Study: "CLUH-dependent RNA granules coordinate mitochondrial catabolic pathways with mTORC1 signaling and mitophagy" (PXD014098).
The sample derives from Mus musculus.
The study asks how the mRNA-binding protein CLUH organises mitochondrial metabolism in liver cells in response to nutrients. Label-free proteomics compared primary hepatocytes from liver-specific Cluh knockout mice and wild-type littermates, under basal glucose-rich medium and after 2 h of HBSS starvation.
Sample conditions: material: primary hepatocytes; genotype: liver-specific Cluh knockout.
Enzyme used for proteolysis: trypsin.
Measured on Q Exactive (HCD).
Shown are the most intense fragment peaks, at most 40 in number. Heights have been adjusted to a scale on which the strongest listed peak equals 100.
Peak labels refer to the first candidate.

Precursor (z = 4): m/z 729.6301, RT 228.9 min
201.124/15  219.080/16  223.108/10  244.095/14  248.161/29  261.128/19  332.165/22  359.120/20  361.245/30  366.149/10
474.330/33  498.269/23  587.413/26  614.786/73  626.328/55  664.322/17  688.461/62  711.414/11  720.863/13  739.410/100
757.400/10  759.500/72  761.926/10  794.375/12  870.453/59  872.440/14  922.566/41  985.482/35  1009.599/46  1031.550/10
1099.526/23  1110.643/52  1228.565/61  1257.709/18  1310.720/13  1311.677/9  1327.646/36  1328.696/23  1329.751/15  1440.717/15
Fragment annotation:
248.161 → y2
361.245 → y3
474.330 → y4
587.413 → y5
688.461 → y6
759.500 → y7
922.566 → y8
1009.599 → y9
1110.643 → y10
1257.709 → y11
498.269 → b4
626.328 → b5
739.410 → b6
870.453 → b7
985.482 → b8
1099.526 → b9
1228.565 → b10
614.786 → b10(2+)
1327.646 → b11
664.322 → b11(2+)
1440.717 → b12
720.863 → b12(2+)
794.375 → b13(2+)
711.414 → a6
219.080 → internal M(+15.99)A
244.095 → internal NE
261.128 → internal LM(+15.99)
332.165 → internal LM(+15.99)A
359.120 → internal DNE
366.149 → internal M(+15.99)AF
Leading candidate: (+42.01)-ADLRQLMDNEVLM(+15.99)AFTSYATIILTK, 0.99
Elemental formula: C129H211N31O41S2
Error: +3.2 ppm
Explained intensity: 89%
Cleavages seen: 20 of 24
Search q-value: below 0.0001
Source protein: Microsomal glutathione S-transferase 1 (Mgst1, Q91VS7)
Residues: 2-26
Taxon: Mus musculus